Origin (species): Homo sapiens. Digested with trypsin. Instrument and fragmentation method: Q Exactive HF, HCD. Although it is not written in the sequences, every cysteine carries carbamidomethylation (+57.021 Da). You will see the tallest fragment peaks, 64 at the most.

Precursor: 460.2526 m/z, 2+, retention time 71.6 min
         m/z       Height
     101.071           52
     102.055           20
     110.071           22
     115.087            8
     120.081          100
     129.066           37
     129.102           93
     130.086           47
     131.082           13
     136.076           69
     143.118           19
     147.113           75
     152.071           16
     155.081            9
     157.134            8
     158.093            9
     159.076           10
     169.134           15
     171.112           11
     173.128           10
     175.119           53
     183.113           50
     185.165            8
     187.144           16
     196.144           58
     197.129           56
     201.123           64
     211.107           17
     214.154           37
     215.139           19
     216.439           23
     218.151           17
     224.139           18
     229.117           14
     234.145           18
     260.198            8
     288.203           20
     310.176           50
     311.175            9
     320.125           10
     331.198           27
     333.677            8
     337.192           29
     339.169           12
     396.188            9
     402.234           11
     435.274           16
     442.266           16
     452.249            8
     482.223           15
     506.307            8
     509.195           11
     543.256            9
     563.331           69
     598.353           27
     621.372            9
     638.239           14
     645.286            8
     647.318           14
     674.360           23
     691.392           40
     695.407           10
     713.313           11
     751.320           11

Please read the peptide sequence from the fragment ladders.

The precursor sits at m/z 460.2526 with charge 2+, so the neutral mass is 918.491 Da.

y series, read from the C-terminus, starting from water plus a proton (19.018):
y1 175.119: +156.101 = R
y2 288.203: +113.084 = L/I
y3 435.274: +147.071 = F
y4 506.307: +71.033 = A
y5 563.331: +57.024 = G
y6 691.392: +128.061 = Q
Last y ion to whole peptide (MH+): 228.11 = a gap that may be D + L/I, or E + V, or M + P (this step gives no order)

Sequence with mass gaps: [gap 228.11]QGAFLR. Mass does not tell L from I, so L stands for either.

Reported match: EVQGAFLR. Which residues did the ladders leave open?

228.11 = EV (calculated 228.111)
The whole peptide comes to 918.492 Da, against 918.491 measured.

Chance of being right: 0.99
Assigned peaks:
- 120.08: F immonium
- 563.33: y5
- 201.12: a2
- 175.12: y1
- 101.07: Q immonium
- 691.39: y6
- 674.36: y6-NH3
- 288.20: y2
- 102.06: a1
- 211.11: b2-H2O
- 435.27: y3
- 229.12: b2
- 339.17: b3-H2O
- 396.19: b4-H2O
- 158.09: y1-NH3
- 506.31: y4